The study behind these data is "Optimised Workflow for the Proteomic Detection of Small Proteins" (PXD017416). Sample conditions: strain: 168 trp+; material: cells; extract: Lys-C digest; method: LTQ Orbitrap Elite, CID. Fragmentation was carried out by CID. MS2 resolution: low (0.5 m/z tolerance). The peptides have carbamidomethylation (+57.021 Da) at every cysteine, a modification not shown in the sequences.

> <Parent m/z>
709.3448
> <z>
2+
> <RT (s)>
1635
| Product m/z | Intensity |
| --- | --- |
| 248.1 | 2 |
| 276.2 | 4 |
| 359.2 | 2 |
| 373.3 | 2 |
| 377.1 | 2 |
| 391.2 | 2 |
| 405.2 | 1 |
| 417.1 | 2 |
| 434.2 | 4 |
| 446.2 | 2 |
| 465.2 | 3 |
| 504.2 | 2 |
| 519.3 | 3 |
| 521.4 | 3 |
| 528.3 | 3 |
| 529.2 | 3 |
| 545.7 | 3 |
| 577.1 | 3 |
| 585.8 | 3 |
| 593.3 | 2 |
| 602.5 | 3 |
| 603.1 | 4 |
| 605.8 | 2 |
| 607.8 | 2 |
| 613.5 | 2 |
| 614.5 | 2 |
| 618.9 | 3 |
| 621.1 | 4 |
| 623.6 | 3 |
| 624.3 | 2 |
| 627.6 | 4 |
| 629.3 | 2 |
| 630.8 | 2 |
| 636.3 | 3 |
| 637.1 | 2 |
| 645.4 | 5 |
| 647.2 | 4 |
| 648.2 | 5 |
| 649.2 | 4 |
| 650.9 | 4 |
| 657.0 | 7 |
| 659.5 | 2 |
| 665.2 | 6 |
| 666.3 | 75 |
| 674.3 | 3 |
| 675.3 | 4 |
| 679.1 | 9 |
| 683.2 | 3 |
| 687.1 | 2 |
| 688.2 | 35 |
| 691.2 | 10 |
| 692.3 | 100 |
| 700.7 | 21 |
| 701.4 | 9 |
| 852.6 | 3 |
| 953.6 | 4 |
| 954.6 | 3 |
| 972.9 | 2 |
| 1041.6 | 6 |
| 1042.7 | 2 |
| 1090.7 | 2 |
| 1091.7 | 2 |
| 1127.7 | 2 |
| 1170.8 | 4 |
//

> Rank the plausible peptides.
* (+43.01)-GNLHTGRFDETK, probability 85%

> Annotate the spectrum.
y2: 248.1
b4: 465.2
y10++: 602.5
precursor-H2O++: 700.7
y7: 852.6
y8: 953.6
y8 isotope: 954.6
b9: 1041.6
b9 isotope: 1042.7
b10: 1170.8

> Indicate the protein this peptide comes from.
D-alanyl-D-alanine carboxypeptidase DacA (dacA, P08750), residues 289 to 300.